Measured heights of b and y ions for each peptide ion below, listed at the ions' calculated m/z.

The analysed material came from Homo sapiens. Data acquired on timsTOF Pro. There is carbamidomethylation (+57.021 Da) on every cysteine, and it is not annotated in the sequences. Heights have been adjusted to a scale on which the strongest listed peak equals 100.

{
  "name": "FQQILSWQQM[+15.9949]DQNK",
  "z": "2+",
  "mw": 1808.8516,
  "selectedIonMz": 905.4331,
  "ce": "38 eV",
  "mzs": [1093.473, 907.394, 630.361, 717.393, 404.193, 1406.673, 903.472],
  "intensities": [100, 93, 76, 69, 63, 52, 41],
  "assignment": ["y8", "y7", "b5", "b6", "b3", "y11", "b7"]
}

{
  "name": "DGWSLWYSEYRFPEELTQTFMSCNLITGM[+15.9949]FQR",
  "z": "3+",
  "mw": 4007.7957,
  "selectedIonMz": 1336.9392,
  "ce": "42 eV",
  "mzs": [1124.468, 359.135, 755.350, 1095.562, 446.167, 450.246, 995.426, 908.394, 1255.592, 868.435, 654.303, 745.330],
  "intensities": [100, 93, 93, 74, 51, 51, 42, 38, 38, 34, 31, 17],
  "assignment": ["b9", "b3", "y6", "y9", "b4", "y3", "b8", "b7", "y10", "y7", "y5", "b6"]
}

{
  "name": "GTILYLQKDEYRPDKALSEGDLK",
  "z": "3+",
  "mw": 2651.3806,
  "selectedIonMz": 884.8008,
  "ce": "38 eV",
  "mzs": [272.160, 1134.579, 1053.047, 1191.121, 385.245, 789.451, 746.394, 548.308, 946.499, 581.311, 1172.616],
  "intensities": [100, 90, 43, 41, 39, 32, 30, 21, 17, 17, 10],
  "assignment": ["b3", "y19^2", "y18^2", "y20^2", "b4", "b7", "y13^2", "b5", "b16^2", "b10^2", "y11"]
}

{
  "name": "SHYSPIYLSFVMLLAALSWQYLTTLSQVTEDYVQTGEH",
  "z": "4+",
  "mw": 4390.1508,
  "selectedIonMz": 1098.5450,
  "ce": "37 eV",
  "mzs": [713.347, 443.188, 997.526, 571.247, 417.193, 647.827, 769.889, 639.286, 904.421, 1199.563, 1243.079, 826.431, 342.141, 954.010, 861.950, 1299.622, 1370.659, 539.228, 475.194, 897.468, 1090.566, 1178.496, 853.897, 1154.595, 803.373, 961.478, 685.330, 572.246, 1106.524, 1335.140, 1077.448, 948.406, 1195.578, 1492.655, 1048.510, 670.315, 746.831, 1277.564, 1042.495, 1294.647, 1538.771, 833.379, 1493.775],
  "intensities": [100, 80, 79, 78, 67, 61, 57, 54, 54, 53, 53, 48, 48, 48, 47, 45, 45, 44, 44, 43, 43, 40, 38, 37, 36, 36, 34, 31, 30, 30, 28, 27, 27, 26, 24, 24, 23, 23, 17, 17, 17, 14, 12],
  "assignment": ["b12^2", "y4", "b18^2", "y5", "y7^2", "b11^2", "b13^2", "y11^2", "y16^2", "y20^2", "y21^2", "b14^2", "y3", "b17^2", "b15^2", "y22^2", "y24^2", "y9^2", "b4", "b16^2", "b19^2", "y10", "y15^2", "b20^2", "y14^2", "b8", "b6", "b5", "y19^2", "y23^2", "y9", "y8", "b10", "y13", "b9", "y6", "y13^2", "y11", "y18^2", "b11", "b13", "y7", "b26^2"]
}

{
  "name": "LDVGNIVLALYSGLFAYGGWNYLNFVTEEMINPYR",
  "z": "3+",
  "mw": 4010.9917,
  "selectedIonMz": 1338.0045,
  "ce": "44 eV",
  "mzs": [1102.017, 824.488, 1008.609, 612.335, 435.235, 711.404, 895.525, 338.182, 1152.535, 1502.702, 549.278, 922.445, 793.403],
  "intensities": [100, 93, 86, 75, 73, 72, 69, 62, 57, 56, 51, 39, 35],
  "assignment": ["y18^2", "b8", "b10", "b6", "y3", "b7", "b9", "y2", "y9", "y25^2", "y4", "y7", "y6"]
}

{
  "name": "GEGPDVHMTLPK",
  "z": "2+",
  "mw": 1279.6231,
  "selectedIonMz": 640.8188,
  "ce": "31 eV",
  "mzs": [244.166, 555.241, 825.465, 589.338, 456.173, 244.093, 823.340, 1037.472, 924.388, 692.300, 726.397, 940.492, 1094.566],
  "intensities": [100, 57, 48, 45, 44, 43, 31, 31, 27, 25, 25, 22, 22],
  "assignment": ["y2", "b6", "y7", "y5", "b5", "b3", "b8", "b10", "b9", "b7", "y6", "y8", "y10"]
}

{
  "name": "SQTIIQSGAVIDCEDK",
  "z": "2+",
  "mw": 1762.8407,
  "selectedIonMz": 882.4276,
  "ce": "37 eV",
  "mzs": [543.314, 815.426, 666.240, 878.392, 430.230, 671.372, 1093.483, 886.463, 758.404, 779.324, 1221.542, 1334.626],
  "intensities": [100, 74, 70, 67, 64, 61, 59, 50, 49, 38, 24, 14],
  "assignment": ["b5", "b8", "y5", "y7", "b4", "b6", "y10", "b9", "b7", "y6", "y11", "y12"]
}

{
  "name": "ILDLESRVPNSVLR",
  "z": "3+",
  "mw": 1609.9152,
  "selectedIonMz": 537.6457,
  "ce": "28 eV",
  "mzs": [578.825, 343.203, 671.361, 227.175, 342.202, 455.286, 692.881, 749.423, 1156.643],
  "intensities": [100, 94, 69, 66, 64, 61, 60, 58, 39],
  "assignment": ["y10^2", "y6^2", "b6", "b2", "b3", "b4", "y12^2", "y13^2", "y10"]
}

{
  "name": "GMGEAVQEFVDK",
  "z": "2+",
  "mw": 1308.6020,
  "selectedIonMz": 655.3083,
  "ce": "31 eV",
  "mzs": [262.140, 864.446, 765.378, 375.133, 935.483, 508.277, 1163.504, 637.319, 1121.547, 446.170, 1064.526, 545.239, 802.340, 949.408, 673.297],
  "intensities": [100, 94, 94, 73, 58, 53, 41, 36, 35, 34, 28, 25, 23, 15, 5],
  "assignment": ["y2", "y7", "y6", "b4", "y8", "y4", "b11", "y5", "y10", "b5", "y9", "b6", "b8", "b9", "b7"]
}

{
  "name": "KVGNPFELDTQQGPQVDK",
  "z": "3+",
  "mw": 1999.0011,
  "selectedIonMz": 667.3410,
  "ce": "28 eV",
  "mzs": [615.312, 679.341, 399.235, 500.759, 551.282, 643.341, 1000.506, 927.455, 361.208, 869.942, 586.320, 496.288, 885.483, 756.378, 771.400, 772.399, 1101.557, 500.757, 643.356, 1000.510, 1229.616],
  "intensities": [100, 93, 89, 74, 64, 63, 58, 57, 49, 44, 36, 35, 33, 32, 31, 28, 27, 21, 17, 11, 6],
  "assignment": ["b11^2", "b12^2", "b4", "b9^2", "b10^2", "y6", "y9", "b17^2", "y3", "b16^2", "y5", "b5", "b8", "b14^2", "y7", "b7", "b10", "y9^2", "b6", "b9", "b11"]
}

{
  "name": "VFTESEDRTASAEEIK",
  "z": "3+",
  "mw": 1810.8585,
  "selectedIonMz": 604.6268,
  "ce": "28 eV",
  "mzs": [783.368, 668.323, 560.286, 856.902, 589.319, 247.144, 732.844, 260.197, 676.351, 389.239, 747.388, 848.436],
  "intensities": [100, 66, 52, 47, 42, 34, 32, 26, 25, 23, 13, 12],
  "assignment": ["y14^2", "y12^2", "y10^2", "y15^2", "y5", "b2", "y13^2", "y2", "y6", "y3", "y7", "y8"]
}